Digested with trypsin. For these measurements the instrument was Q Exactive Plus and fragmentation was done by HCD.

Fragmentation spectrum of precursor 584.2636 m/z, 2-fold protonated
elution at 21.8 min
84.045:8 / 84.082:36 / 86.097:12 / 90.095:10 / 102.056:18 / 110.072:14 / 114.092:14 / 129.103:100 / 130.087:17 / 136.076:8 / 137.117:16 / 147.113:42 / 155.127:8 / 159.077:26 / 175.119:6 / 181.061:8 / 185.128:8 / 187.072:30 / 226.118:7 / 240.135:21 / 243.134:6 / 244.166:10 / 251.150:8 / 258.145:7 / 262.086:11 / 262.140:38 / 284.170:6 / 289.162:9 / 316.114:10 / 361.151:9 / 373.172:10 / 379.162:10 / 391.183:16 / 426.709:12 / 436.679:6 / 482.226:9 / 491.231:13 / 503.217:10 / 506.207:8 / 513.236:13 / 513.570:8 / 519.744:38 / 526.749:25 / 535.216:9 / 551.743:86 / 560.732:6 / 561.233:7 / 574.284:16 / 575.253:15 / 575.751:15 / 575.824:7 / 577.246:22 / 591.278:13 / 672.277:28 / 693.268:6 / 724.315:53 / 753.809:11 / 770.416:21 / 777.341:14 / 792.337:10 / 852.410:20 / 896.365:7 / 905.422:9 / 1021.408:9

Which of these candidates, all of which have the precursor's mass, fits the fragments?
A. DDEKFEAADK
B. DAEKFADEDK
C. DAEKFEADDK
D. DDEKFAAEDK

The answer is DAEKFADEDK, option B.

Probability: 0.99
Ions assigned:
* 147.113 = y1+
* 262.140 = y2+
* 391.183 = y3+
* 506.207 = y4+
* 577.246 = y5+
* 724.315 = y6+
* 852.410 = y7+
* 426.709 = y7++
* 491.231 = y8++
* 526.749 = y9++
* 187.072 = b2+
* 316.114 = b3+
* 591.278 = b5+
* 777.341 = b7+
* 1021.408 = b9+
* 129.103 = y1-H2O+
* 130.087 = y1-NH3+
* 373.172 = y3-H2O+
* 482.226 = y8-H2O++
* 159.077 = a2+
* 575.253 = parent-H2O++
* 575.751 = parent-NH3++
* 84.045 = imm E-H2O
* 84.082 = imm K-NH3
* 102.056 = imm E